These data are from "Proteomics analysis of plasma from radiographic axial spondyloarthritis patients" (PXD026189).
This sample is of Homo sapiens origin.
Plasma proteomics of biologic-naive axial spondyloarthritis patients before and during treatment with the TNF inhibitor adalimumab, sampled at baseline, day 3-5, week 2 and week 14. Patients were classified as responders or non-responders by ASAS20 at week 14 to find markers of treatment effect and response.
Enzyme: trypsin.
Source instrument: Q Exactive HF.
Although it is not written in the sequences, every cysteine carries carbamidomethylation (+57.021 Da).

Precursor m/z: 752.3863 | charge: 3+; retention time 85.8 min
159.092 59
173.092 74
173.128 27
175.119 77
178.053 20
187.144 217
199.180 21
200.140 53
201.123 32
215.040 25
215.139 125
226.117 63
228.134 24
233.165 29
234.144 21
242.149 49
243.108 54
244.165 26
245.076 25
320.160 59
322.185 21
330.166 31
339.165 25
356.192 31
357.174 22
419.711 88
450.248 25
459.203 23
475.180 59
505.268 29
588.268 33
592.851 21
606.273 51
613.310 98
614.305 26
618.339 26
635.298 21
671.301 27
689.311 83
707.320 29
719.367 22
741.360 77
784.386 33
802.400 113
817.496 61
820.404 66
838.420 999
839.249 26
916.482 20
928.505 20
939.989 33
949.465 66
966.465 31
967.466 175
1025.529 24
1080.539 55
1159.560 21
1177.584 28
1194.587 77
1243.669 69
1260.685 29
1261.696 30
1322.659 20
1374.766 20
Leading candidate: TLDEFTIIQNLQ[Deamidated]PQYQFR
Match confidence: 0.98
Modified residues: deamidation on Q12 | Chemical formula: C103H155N25O32 | Theoretical neutral mass: 2254.1270 Da | Bonds covered: 16 of 17 | Species: Homo sapiens | Measured neutral mass: 2254.137 Da
Ion assignments: 838.420 [y_6], 187.144 [a_2], 967.466 [y_7], 215.139 [b_2], 802.400 [b_7-H2O], 613.310 [y_4], 419.711 [y_6++], 689.311 [b_6-H2O], 1194.587 [y_9], 741.360 [y_5], 175.119 [y_1], 820.404 [b_7], 226.117 [internal PQ], 1080.539 [y_8], 243.108 [internal QN], 200.140 [internal NL-CO], 606.273 [b_5], 242.149 [internal IQ], 588.268 [b_5-H2O], 330.166 [b_3], 356.192 [internal IQN], 707.320 [b_6], 1177.584 [y_9-NH3], 245.076 [internal DE], 450.248 [y_3], 228.134 [internal NL], 459.203 [b_4], 357.174 [internal NLQ[Deamidated]], 322.185 [y_2], 1322.659 [y_10]